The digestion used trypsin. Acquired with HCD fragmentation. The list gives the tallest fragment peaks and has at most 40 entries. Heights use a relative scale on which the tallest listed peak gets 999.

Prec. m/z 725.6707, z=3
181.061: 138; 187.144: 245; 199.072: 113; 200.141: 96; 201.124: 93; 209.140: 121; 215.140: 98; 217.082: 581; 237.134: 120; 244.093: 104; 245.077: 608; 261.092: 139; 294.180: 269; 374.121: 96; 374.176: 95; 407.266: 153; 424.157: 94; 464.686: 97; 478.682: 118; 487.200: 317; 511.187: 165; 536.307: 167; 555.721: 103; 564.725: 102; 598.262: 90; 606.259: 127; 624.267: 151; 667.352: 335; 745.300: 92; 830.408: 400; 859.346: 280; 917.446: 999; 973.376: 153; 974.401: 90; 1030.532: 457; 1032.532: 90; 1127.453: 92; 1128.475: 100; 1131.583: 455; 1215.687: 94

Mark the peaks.
- 187.144: int. TL-CO
- 201.124: int. LS
- 215.140: int. TL
- 217.082: a2
- 244.093: int. EN
- 245.077: b2
- 261.092: int. ME
- 294.180: y2
- 374.121: b3
- 374.176: int. MEL
- 407.266: y3
- 424.157: int. YME
- 478.682: b8-NH3++
- 487.200: b8++
- 511.187: int. SYME
- 536.307: y4
- 564.725: b10-NH3++
- 667.352: y5
- 745.300: b6
- 830.408: y6
- 859.346: b7
- 917.446: y7
- 973.376: b8
- 1030.532: y8
- 1127.453: b10-H2O
- 1131.583: y9

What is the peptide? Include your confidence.
DEENKENNATLSYMELFK
Match confidence: firm
Alternatives: -

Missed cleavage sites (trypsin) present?
The peptide has 1, after K5.

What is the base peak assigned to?
The signal at m/z 917.446 corresponds to y7, namely the last 7 residues (SYMELFK), charge 1+.

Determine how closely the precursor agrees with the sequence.
Theory gives m/z 725.6685; the error is then +3.0 ppm.